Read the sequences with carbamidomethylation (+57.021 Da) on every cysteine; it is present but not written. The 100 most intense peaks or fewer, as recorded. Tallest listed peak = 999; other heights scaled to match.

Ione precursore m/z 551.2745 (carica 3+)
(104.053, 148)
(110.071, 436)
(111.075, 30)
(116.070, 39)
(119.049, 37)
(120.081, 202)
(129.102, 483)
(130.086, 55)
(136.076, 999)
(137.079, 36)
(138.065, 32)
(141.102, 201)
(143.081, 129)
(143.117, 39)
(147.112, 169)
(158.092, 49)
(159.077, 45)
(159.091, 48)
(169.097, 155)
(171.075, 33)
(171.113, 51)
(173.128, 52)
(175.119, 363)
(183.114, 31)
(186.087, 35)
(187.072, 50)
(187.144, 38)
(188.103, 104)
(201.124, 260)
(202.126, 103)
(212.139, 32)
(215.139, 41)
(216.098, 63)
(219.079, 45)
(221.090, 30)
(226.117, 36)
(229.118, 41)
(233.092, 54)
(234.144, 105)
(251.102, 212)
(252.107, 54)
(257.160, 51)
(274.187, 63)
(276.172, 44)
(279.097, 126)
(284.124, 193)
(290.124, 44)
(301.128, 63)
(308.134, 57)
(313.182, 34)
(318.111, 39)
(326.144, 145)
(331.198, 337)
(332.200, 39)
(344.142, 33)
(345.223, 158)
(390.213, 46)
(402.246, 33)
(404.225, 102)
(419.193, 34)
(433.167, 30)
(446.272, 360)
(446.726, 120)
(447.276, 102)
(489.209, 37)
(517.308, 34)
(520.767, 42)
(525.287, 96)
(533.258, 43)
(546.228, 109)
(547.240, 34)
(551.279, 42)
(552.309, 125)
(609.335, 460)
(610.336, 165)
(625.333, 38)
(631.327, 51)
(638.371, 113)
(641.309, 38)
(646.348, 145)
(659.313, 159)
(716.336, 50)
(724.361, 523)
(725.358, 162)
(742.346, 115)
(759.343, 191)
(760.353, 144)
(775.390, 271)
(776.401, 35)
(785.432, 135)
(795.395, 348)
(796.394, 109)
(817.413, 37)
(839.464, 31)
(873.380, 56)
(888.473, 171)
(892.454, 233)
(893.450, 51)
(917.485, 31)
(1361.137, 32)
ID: TSHYGLTPADYTAVR, very strong
Molecular formula: C73H110N20O24 | Calculated monoisotopic mass: 1650.8002 Da | Intensity explained: 57% | Cleavages seen: 12 of 14 | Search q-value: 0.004 | Termini: one end was not made by the enzyme
Marked peaks: H immonium at 110.071, H immonium M+1 at 111.075, Y immonium at 136.076, Y immonium M+1 at 137.079, internal-PA-CO at 141.102, internal-GL-CO at 143.117, y1-NH3 at 158.092, internal-AD-CO at 159.077, internal-PA at 169.097, b2-H2O at 171.075, internal-GL at 171.113, y1 at 175.119, internal-AD at 187.072, internal-LT-CO at 187.144, internal-LT at 215.139, internal-YG at 221.090, internal-DY-CO at 251.102, internal-DY-CO M+1 at 252.107, y2-NH3 at 257.160, y2 at 274.187, internal-DY at 279.097, internal-PAD at 284.124, internal-HY at 301.128, b3-H2O at 308.134, b3 at 326.144, y3 at 345.223, y4 at 446.272, y8++ at 446.726, y4 M+1 at 447.276, b4 at 489.209, b5 at 546.228, y5 at 609.335, y5 M+1 at 610.336, b6-H2O at 641.309, b6 at 659.313, y6 at 724.361, y6 M+1 at 725.358, b7-H2O at 742.346, y7 at 795.395, y7 M+1 at 796.394, y8 at 892.454, y8 M+1 at 893.450

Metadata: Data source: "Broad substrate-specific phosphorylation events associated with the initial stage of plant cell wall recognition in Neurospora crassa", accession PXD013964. Sample organism: Neurospora crassa. Experimental condition: strain: FGSC 2489; genotype: wild type; medium: Vogel's salts, pre-grown on 2% sucrose; treatment: glucomannodextrins; dose: 2 mM; time: 2 minute. Peptides were generated by digestion with trypsin. The instrument in this experiment was Q Exactive.